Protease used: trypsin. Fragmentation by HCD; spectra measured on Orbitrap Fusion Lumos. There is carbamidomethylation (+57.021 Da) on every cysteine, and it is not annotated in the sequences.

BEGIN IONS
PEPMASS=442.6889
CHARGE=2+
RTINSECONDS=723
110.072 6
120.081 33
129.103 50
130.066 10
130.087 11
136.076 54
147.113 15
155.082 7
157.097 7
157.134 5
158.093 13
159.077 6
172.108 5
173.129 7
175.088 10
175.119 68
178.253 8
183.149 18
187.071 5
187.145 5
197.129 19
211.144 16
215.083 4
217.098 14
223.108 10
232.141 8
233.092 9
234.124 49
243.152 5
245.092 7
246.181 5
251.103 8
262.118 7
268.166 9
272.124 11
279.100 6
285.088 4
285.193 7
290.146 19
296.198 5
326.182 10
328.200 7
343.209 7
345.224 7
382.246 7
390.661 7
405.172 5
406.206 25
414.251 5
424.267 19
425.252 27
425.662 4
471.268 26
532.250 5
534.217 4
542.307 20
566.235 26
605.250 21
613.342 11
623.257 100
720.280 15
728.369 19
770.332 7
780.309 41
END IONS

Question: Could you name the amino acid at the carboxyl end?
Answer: Arginine, symbol R.

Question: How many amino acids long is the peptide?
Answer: It contains 8 residues.

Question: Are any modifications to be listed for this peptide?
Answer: No, there is none to report.

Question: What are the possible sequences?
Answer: NFGCGSSR
Est. probability: 99%

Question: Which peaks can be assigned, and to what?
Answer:
120.081: imm F
158.093: y1-NH3
175.119: y1
234.124: a2
245.092: b2-NH3
262.118: b2
406.206: y4
566.235: y5
605.250: y6-H2O
623.257: y6
770.332: y7
Probable co-eluting peptide: GVDAAGAPAR, charge 2, m/z 442.73; its peaks: b2 157.097, b3 272.124, y3 343.209, y5 471.268, y6 542.307, y7 613.342, y8 728.369